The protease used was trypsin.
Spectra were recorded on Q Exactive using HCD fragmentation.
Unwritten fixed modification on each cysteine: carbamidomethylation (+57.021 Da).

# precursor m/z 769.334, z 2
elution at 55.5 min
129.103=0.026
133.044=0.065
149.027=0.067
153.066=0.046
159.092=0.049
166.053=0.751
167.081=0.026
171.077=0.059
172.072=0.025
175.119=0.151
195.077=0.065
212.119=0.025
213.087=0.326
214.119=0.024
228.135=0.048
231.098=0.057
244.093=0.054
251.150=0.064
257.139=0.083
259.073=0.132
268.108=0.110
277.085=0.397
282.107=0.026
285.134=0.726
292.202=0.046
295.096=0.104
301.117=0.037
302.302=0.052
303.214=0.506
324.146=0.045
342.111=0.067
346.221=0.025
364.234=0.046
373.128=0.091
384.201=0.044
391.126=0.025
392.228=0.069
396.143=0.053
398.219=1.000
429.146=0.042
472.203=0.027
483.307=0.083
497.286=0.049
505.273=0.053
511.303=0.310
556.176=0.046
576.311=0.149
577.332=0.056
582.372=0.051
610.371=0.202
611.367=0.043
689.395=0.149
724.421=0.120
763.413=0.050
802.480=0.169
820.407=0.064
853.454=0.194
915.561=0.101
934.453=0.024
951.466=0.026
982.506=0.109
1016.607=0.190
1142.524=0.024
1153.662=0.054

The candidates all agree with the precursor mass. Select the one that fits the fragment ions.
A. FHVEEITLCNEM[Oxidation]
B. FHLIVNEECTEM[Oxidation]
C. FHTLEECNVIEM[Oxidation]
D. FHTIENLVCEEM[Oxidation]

FHLIVNEECTEM[Oxidation], option B. Matched b and y fragment ions: 4 for A, 12 for B, 3 for C and 3 for D.

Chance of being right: 99%
What each peak is:
m/z 166.053: y(1)
m/z 295.096: y(2)
m/z 396.143: y(3)
m/z 556.176: y(4)
m/z 285.134: b(2)
m/z 398.219: b(3)
m/z 511.303: b(4)
m/z 610.371: b(5)
m/z 724.421: b(6)
m/z 853.454: b(7)
m/z 982.506: b(8)
m/z 1142.524: b(9)
m/z 231.098: y(2)-CH4SO
m/z 277.085: y(2)-H2O
m/z 257.139: a(2)
m/z 483.307: a(4)
m/z 582.372: a(5)
m/z 214.119: int VN
m/z 244.093: int NE
m/z 251.150: int HL
m/z 364.234: int HLI
m/z 391.126: int ECT
m/z 472.203: int VNEE
m/z 133.044: C(cam) immonium